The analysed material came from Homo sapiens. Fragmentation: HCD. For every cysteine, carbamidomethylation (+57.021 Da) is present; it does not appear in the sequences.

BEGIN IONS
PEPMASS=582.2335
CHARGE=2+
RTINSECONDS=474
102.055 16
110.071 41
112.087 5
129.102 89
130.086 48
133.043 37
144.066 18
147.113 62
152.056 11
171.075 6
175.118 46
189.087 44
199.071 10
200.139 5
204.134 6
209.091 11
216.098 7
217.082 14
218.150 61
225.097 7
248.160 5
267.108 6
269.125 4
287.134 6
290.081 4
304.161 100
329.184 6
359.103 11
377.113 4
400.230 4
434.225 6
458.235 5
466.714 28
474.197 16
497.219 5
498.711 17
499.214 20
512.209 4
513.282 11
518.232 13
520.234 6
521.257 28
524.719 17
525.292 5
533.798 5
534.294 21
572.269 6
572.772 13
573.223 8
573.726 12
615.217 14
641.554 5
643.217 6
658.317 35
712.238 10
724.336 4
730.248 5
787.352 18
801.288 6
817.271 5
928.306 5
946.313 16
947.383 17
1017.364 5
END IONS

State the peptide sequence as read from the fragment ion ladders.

The neutral mass of the precursor (m/z 582.2335, 2+) is 1162.452 Da.

y series, read from the C-terminus, starting from water plus a proton (19.018):
y1 147.113: +128.095 = K
y2 218.150: +71.037 = A
y4 434.225: +216.075 = a gap (could be D + T, or E + S, in either order)
y5 521.257: +87.032 = S
y6 658.317: +137.060 = H
y7 787.352: +129.035 = E
y8 947.383: +160.031 = C(+57.02)
Whole peptide (MH+) minus the last y ion: 216.08 = a gap (could be D + T, or E + S, in either order)

b series, reading in from the N-terminus, initial value a proton (1.007):
b2 217.082: +216.075 = a gap (could be D + T, or E + S, in either order)
b3 377.113: +160.031 = C(+57.02)
b5 643.217: +266.104 = a gap (could be E + H, in either order)
b6 730.248: +87.031 = S
b7 817.271: +87.023 = S
b8 946.313: +129.042 = E
b9 1017.364: +71.051 = A
Spacing between the final b ion and MH+ minus water: 128.09 = K

Combined: {216.075}CEHSSEAK. These steps give only the mass of each gap.

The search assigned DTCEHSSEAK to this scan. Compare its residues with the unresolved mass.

Gap 216.075 -> DT (216.075)
Peptide mass: 1162.456 Da (calculated).

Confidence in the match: 99%
Fragment annotation: 102.06 -> imm(E) | 110.07 -> imm(H) | 129.10 -> y1-H2O | 130.09 -> y1-NH3 | 133.04 -> imm(C(cam)) | 147.11 -> y1 | 189.09 -> a2 | 199.07 -> b2-H2O | 200.14 -> y2-H2O | 217.08 -> b2 | 218.15 -> y2 | 225.10 -> internal-HS | 267.11 -> internal-EH | 290.08 -> internal-CE | 329.18 -> y3-H2O | 359.10 -> b3-H2O | 377.11 -> b3 | 434.23 -> y4 | 474.20 -> y8^2+ | 521.26 -> y5 | 524.72 -> y9^2+ | 573.22 -> precursor-H2O^2+ | 573.73 -> precursor-NH3^2+ | 615.22 -> a5 | 643.22 -> b5 | 658.32 -> y6 | 712.24 -> b6-H2O | 730.25 -> b6 | 787.35 -> y7 | 817.27 -> b7 | 928.31 -> b8-H2O | 946.31 -> b8 | 947.38 -> y8 | 1017.36 -> b9